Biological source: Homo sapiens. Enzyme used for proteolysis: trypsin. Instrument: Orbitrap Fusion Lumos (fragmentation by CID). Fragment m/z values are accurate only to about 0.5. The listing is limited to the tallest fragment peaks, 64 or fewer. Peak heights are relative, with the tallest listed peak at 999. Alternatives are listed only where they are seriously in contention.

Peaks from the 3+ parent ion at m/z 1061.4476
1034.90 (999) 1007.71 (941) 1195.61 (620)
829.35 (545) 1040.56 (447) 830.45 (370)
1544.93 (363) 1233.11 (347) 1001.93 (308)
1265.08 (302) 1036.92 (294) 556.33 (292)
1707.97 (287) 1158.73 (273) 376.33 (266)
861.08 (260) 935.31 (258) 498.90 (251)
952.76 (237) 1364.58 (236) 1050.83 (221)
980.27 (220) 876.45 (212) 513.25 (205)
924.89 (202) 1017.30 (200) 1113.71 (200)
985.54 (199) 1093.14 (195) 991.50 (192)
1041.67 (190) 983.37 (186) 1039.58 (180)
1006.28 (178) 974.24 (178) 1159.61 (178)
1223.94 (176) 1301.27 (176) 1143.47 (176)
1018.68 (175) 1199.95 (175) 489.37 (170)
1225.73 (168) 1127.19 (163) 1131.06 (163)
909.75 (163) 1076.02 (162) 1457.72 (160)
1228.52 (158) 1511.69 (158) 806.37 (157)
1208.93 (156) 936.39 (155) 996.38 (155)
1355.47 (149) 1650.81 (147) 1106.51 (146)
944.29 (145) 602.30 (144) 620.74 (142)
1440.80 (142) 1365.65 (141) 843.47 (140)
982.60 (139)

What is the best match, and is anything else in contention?
(ac)-ADVLDLHEAGGEDFAM(ox)DEDGDES(ph)IHK(tmt)
Confidence: 0.99
Other candidates: -

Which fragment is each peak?
376.33 [y1], 498.90 [y7-98^2+], 513.25 [y2], 556.33 [b5], 806.37 [b7], 861.08 [y13-98^2+], 909.75 [y13^2+], 935.31 [b8], 936.39 [b8 iso1], 985.54 [y24^3+], 996.38 [y7-98], 1006.28 [b9], 1131.06 [b21^2+], 1195.61 [b22^2+], 1265.08 [y21-98^2+], 1355.47 [y10-98 or b25-98^2+], 1364.58 [b13], 1365.65 [b13 iso1], 1511.69 [b14]

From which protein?
RNA-binding protein 8A (RBM8A, Q9Y5S9), residues 2 to 27.

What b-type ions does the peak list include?
b5, b7, b8, b9, b13, b14, b21 and b22.